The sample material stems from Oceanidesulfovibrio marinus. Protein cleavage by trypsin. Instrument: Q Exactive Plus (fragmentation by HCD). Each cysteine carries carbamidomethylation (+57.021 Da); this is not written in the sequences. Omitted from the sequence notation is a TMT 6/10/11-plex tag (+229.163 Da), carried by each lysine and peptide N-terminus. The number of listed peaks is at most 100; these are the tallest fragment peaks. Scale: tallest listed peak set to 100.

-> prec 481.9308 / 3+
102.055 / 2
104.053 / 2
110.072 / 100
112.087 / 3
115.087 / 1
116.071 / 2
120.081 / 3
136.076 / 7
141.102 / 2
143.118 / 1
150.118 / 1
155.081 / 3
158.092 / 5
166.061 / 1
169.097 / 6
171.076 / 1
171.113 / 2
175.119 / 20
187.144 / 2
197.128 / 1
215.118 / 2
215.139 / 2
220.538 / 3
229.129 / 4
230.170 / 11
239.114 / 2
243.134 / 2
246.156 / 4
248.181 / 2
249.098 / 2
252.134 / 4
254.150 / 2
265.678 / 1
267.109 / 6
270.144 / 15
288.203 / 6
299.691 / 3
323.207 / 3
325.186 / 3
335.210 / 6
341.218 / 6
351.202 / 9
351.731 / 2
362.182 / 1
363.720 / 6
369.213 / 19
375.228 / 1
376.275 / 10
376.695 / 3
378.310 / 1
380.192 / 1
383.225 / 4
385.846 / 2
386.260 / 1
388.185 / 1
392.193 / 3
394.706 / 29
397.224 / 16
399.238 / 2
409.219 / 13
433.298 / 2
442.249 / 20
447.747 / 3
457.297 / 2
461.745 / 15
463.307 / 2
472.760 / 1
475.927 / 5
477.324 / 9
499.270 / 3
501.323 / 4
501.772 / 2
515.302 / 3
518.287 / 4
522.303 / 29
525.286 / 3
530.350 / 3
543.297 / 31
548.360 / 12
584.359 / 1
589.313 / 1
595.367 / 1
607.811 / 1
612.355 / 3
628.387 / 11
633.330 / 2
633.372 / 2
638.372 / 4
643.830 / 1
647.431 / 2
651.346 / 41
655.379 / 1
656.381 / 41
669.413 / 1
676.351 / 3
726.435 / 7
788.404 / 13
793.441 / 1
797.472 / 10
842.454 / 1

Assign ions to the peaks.
175.12: y1 +R
246.16: y2 +A
409.22: y3 +Y
522.30: y4 +L
651.35: y5 +E
788.40: y6 +H
394.71: y6^2
501.77: y8^2 +TL
442.25: b2 +PD
543.30: b3 +T
656.38: b4 +L
793.44: b5 +H
397.22: b5^2
461.75: b6^2 +E
518.29: b7^2 +L
158.09: y1-NH3
229.13: y2-NH3
392.19: y3-NH3
633.33: y5-H2O
525.29: b3-H2O
638.37: b4-H2O
515.30: a3
628.39: a4
475.93: prec-H2O^3
187.14: internal-TL-CO
197.13: internal-TL-H2O
215.14: internal-TL
239.11: internal-HE-CO
243.13: internal-EL
249.10: internal-HE-H2O
267.11: internal-HE
362.18: internal-LHE-H2O
380.19: internal-LHE
102.06: imm. E
110.07: imm. H
112.09: imm. R-NH3
136.08: imm. Y
230.17: tag ion

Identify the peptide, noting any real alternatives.
#1 PDTLHELYAR: 99%

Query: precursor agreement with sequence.
Computed m/z 481.9313, giving -1.0 ppm error.

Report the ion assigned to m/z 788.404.
At m/z 788.404 the ion is y6, which denotes the last 6 residues (HELYAR), charge 1+.